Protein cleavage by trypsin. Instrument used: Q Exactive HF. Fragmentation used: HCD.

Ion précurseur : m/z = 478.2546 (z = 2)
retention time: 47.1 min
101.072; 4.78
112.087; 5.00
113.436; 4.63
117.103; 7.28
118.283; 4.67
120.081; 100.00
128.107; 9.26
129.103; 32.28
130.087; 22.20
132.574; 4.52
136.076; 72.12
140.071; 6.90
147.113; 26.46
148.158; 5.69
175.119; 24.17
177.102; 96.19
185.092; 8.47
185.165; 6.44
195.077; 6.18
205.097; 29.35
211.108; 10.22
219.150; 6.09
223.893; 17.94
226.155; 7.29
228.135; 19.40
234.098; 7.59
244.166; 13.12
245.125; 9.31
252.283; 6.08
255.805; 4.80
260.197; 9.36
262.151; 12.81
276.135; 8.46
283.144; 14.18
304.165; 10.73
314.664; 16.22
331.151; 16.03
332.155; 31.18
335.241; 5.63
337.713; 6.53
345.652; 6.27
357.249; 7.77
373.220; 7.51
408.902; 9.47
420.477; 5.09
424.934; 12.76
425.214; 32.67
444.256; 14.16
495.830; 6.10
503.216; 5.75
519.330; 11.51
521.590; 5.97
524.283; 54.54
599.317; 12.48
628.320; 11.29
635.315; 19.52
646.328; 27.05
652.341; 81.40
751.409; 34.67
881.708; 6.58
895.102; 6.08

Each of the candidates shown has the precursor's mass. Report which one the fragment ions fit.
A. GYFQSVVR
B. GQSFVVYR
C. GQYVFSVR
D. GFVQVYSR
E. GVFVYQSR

D
Matched b and y ion counts: 1 for A, 1 for B, 1 for C, 8 for D and 4 for E.

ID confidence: near certain
Matched peaks: F immonium = 120.08; a2 = 177.10; y5 = 652.34; Y immonium = 136.08; y4 = 524.28; y6 = 751.41; y3 = 425.21; b2 = 205.10; y1 = 175.12; y5-17 = 635.32; internal-VQ = 228.14; y2 = 262.15; b3 = 304.17; y2-17 = 245.13; R-17 immonium = 112.09; Q immonium = 101.07